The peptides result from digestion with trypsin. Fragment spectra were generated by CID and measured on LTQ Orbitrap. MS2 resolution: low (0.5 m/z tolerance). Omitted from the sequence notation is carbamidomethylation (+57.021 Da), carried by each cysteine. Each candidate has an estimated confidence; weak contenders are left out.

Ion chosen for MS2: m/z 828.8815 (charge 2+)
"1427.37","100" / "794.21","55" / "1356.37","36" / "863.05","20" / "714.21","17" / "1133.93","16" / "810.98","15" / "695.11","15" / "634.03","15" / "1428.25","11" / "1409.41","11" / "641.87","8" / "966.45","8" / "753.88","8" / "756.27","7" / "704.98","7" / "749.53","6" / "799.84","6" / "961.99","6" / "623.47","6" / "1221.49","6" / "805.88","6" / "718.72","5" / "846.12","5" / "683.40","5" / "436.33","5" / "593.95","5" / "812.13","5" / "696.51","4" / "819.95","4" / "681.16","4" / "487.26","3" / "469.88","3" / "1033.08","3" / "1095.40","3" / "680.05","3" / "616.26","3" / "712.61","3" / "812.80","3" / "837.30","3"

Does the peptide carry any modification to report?
Modifications to report: none.

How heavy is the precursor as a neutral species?
Evaluating 2 × (m/z − 1.00728) gives 1655.748 Da.

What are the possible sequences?
SKGYSTAVGDEGGFAPN
Confidence: 0.99

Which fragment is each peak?
695.11 (b7); 714.21 (b15++); 794.21 (b8); 846.12 (y9-NH3); 863.05 (y9); 966.45 (b10); 1033.08 (y11); 1095.40 (b11); 1221.49 (y13); 1356.37 (b14); 1409.41 (b15-H2O); 1427.37 (b15); 1428.25 (b15 M+1)

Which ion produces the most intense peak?
mz=1427.37; ion=b15; description=the first 15 residues (SKGYSTAVGDEGGFA), charge 1+

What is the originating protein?
Enolase (eno, A0A2T5IN80), residues 195 to 211.